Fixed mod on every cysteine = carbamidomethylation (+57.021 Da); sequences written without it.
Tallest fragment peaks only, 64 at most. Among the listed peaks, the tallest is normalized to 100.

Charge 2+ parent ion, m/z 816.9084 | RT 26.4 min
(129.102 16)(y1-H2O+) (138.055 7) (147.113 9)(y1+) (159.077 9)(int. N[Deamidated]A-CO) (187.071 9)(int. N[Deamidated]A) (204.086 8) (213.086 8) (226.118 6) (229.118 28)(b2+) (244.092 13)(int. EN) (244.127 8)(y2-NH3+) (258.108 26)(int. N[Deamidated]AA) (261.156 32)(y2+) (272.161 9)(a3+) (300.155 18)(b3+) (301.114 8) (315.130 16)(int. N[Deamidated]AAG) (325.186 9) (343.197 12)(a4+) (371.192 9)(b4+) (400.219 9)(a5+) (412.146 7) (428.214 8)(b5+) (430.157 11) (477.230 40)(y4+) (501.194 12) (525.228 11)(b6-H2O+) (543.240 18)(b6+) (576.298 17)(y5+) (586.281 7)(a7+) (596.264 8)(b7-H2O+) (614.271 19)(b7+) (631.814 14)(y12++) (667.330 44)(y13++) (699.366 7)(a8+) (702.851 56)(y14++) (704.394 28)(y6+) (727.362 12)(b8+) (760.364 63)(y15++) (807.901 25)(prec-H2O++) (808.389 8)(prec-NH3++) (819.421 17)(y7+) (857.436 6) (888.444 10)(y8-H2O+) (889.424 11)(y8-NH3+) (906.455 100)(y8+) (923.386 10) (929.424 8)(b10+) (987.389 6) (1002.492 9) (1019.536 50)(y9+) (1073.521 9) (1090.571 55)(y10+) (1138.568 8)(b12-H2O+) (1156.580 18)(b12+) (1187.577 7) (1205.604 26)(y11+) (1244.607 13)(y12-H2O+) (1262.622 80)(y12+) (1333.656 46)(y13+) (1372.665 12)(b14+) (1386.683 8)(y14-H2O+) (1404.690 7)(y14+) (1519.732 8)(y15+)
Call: LN[Deamidated]AAGDAISDKVSENK
Posterior probability: 99%
Modifications: deamidation on N2
Molecular formula: C67H113N19O28
Monoisotopic mass: 1631.8002 Da
Matched intensity: 90%
Bonds covered: 14 of 15
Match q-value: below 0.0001
Observed mass: 1631.802 Da

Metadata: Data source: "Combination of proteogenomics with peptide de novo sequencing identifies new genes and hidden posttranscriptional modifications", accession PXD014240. The origin of the sample is Sordaria macrospora. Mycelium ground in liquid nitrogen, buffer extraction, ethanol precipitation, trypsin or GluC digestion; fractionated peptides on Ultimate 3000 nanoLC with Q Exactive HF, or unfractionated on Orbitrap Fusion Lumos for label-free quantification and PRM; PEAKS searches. Conditions of this sample: strain: R19027 (wild type); genotype: wild type; genome: PRJNA391581; material: mycelium; time: 7 days; medium: BMM liquid medium; method: trypsin digestion, pH 8. Digestion enzyme: trypsin.